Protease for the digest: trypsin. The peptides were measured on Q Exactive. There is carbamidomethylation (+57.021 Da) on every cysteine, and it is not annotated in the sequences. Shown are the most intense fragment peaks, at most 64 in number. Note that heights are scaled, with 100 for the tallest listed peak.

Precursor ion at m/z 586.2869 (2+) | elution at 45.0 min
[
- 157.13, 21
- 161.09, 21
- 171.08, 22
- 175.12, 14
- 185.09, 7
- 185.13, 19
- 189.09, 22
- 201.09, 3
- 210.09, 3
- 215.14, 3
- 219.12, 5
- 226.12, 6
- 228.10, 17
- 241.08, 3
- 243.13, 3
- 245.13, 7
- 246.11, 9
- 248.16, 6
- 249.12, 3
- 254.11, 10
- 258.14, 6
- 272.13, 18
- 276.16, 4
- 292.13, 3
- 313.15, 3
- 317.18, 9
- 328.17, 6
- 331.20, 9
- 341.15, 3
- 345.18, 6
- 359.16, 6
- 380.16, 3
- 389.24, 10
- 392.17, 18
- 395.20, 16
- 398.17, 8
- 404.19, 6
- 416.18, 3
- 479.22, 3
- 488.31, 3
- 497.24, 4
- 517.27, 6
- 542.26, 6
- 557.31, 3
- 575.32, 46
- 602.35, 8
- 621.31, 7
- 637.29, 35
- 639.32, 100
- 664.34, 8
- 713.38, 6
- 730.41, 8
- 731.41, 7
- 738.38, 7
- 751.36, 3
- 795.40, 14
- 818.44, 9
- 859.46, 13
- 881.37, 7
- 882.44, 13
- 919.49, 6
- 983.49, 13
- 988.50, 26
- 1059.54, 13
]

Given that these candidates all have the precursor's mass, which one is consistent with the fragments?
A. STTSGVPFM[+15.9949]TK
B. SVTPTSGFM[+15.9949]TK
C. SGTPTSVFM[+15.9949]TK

(A)

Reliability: almost certain, 99%
Ion assignments: [(248.16, "y2"), (395.20, "y3"), (542.26, "y4"), (639.32, "y5"), (738.38, "y6"), (795.40, "y7"), (882.44, "y8"), (983.49, "y9"), (189.09, "b2"), (331.20, "y3-CH4SO"), (575.32, "y5-CH4SO"), (621.31, "y5-H2O"), (731.41, "y7-CH4SO"), (818.44, "y8-CH4SO"), (919.49, "y9-CH4SO"), (171.08, "b2-H2O"), (272.13, "b3-H2O"), (359.16, "b4-H2O"), (416.18, "b5-H2O"), (161.09, "a2"), (228.10, "TSG-H2O internal"), (246.11, "TSG internal"), (345.18, "TSGV internal"), (392.17, "PFM[+15.9949] internal")]
Likely also present: LAEEQNVLEK (2+), giving b2 185.13, y2 276.16, y3 389.24, y4 488.31, y5 602.35, y6 730.41, y7 859.46, y8 988.50